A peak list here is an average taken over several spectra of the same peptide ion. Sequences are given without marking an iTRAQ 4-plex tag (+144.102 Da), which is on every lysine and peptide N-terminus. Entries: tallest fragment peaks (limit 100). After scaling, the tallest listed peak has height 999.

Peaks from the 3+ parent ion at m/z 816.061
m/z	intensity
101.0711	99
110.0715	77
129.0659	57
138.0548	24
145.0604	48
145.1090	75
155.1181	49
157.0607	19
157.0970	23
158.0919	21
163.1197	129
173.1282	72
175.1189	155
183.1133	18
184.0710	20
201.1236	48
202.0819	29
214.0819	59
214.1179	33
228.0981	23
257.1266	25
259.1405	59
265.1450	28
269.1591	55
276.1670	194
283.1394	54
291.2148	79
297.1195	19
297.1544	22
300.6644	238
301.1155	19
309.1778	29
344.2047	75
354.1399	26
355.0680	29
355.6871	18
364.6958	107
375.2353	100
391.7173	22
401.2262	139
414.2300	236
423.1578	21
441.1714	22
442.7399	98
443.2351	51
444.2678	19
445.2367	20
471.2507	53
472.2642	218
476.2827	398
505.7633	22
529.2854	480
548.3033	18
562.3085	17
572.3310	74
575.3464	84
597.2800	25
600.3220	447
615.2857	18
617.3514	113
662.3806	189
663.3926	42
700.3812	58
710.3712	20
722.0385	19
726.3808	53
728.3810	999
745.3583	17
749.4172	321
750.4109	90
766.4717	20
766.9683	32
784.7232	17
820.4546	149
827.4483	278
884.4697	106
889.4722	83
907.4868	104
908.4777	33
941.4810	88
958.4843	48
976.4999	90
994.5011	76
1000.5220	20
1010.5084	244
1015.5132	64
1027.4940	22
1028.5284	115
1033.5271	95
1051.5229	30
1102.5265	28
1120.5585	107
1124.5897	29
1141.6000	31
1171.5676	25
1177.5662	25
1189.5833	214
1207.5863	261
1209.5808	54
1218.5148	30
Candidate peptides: {"AAGGAGAQVGGSISS[+79.9663]GSSASSVTVTR": "50%", "AAGGAGAQVGGSISSGS[+79.9663]SASSVTVTR": "30%", "AAGGAGAQVGGSISSGSS[+79.9663]ASSVTVTR": "15%", "AAGGAGAQVGGSIS[+79.9663]SGSSASSVTVTR": "5%"}
Localization is not certain.
Fragment matches (top candidate): 101.0711: imm(Q), 129.0659: AG internal, 145.0604: GS internal, 145.1090: intact tag, 157.0970: VG internal, 158.0919: y1-NH3, 173.1282: SI-CO internal, 175.1189: y1, 183.1133: SI-H2O internal, 184.0710: GGS-H2O internal, 201.1236: SI internal, 202.0819: GGS internal, 214.1179: VGG internal, 257.1266: GAQ internal, 259.1405: y2-NH3, 276.1670: y2, 344.2047: b3, 375.2353: y3, 401.2262: b4, 444.2678: a5, 445.2367: y9-H2O++, 472.2642: b5, 476.2827: y4, 529.2854: b6, 572.3310: a7, 575.3464: y5, 600.3220: b7, 662.3806: y6, 663.3926: y6 M+1, 700.3812: a8, 710.3712: b8-H2O, 728.3810: b8, 749.4172: y7, 750.4109: y7 M+1, 820.4546: y8, 827.4483: b9, 884.4697: b10, 889.4722: y9-H2O, 907.4868: y9, 908.4777: y9 M+1, 976.4999: y10-H2O, 1000.5220: a12, 1010.5084: b12-H2O, 1028.5284: b12, 1033.5271: y11-H2O, 1120.5585: y12-H3PO4, 1124.5897: b13-NH3, 1141.6000: b13, 1207.5863: y13-H3PO4

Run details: Derived from Mus musculus. Ion dissociation was performed by HCD.